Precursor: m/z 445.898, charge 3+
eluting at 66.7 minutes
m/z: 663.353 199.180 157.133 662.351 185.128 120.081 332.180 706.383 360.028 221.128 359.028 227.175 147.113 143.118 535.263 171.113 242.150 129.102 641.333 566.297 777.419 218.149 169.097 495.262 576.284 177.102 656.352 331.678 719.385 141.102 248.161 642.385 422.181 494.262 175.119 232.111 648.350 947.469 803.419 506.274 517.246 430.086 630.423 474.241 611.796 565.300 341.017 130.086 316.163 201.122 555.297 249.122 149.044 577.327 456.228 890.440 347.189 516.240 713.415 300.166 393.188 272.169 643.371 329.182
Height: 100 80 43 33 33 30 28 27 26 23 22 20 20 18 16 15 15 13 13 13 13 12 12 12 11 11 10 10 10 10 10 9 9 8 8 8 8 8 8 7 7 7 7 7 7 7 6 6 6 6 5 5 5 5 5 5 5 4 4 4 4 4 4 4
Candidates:
  LAGFGSFTVSH[+57.0215]R - 0.75
  something unlisted - 0.25
Neutral mass: 1334.672 Da
Matched peaks: 120.081 [immonium F], 157.133 [a(2)], 175.119 [y(1)], 185.128 [b(2)], 242.150 [b(3)], 456.228 [y(3)], 474.241 [y(8)(2+)], 555.297 [y(4)], 576.284 [y(10)(2+)], 611.796 [y(11)(2+)], 656.352 [y(5)], 803.419 [y(6)], 890.440 [y(7)], 947.469 [y(8)]

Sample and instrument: Cleaved with trypsin. The spectra come from Orbitrap Exploris 480, and fragmentation was by HCD.